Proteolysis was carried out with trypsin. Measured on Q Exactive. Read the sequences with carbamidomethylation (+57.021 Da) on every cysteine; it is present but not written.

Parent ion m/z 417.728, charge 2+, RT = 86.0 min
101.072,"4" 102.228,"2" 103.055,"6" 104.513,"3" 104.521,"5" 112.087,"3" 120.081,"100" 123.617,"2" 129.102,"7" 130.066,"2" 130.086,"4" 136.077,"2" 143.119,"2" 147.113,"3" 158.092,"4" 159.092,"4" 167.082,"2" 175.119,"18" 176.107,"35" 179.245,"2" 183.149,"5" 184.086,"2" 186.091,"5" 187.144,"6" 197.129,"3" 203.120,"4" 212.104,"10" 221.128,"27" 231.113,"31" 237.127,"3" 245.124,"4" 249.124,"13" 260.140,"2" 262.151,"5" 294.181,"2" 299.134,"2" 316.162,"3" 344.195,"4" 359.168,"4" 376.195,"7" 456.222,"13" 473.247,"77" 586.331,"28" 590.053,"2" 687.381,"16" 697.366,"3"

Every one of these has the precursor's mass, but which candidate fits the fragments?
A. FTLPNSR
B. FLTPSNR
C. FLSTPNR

Choice A, FTLPNSR. Per candidate, the matched b and y ions number 9 for A, 6 for B and 3 for C.

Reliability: almost certain, 99%
Peak assignments:
112.09  R-NH3 immonium
120.08  F immonium
158.09  y1-NH3
175.12  y1
212.10  int(PN)
221.13  a2
231.11  b2-H2O
237.13  y4(2+)
245.12  y2-NH3
249.12  b2
262.15  y2
299.13  int(PNS)
344.20  y6(2+)
359.17  y3-NH3
376.20  y3
456.22  y4-NH3
473.25  y4
586.33  y5
687.38  y6